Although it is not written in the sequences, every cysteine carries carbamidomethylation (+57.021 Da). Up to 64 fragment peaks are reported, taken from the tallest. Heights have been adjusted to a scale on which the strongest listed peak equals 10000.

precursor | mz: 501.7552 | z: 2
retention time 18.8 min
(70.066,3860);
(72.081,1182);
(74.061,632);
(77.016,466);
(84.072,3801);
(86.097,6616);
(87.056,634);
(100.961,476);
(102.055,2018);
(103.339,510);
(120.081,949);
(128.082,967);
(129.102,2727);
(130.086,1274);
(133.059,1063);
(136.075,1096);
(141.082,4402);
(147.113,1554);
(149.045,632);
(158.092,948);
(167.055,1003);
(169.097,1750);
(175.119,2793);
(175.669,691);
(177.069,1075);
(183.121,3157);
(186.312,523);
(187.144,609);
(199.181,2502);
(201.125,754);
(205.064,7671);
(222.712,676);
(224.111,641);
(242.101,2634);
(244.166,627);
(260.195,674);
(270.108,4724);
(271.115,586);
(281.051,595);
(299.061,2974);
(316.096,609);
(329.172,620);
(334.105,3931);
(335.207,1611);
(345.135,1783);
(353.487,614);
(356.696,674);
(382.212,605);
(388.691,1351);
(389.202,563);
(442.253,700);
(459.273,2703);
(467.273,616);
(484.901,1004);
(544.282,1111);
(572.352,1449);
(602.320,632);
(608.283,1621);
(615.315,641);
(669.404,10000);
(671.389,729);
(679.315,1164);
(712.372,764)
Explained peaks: y6 at 669.404, b2 at 205.064, immonium L/I at 86.097, b3-CH4SO at 270.108, b3 at 334.105, immonium P at 70.066, y1 at 175.119, y4 at 459.273, immonium E at 102.055, y6 2+ at 335.207, y5 at 572.352, a2 at 177.069, y1-NH3 at 158.092, immonium N at 87.056, b3-H2O at 316.096, int PING at 382.212
First choice: M[Oxidation]GEPINGLR, secure
Modified residues: oxidation on M1; Calculated mass: 1001.4964 Da; Error: -0.6 ppm; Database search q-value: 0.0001; Observed mass: 1001.496 Da; Residues the ladder does not order: M1-G2, N6-L8

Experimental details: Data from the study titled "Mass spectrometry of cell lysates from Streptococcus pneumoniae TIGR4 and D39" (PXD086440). The study covers Streptococcus pneumoniae TIGR4 and Streptococcus pneumoniae D39. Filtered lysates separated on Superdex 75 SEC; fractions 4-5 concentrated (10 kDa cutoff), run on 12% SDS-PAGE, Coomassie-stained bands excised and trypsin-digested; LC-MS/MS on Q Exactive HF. The sample: strain: TIGR4; genotype: wild type; material: cell lysate; extract: size-exclusion fractions 4-5, >10 kDa, SDS-PAGE band. Protease for the digest: trypsin. The spectra were recorded on Q Exactive HF.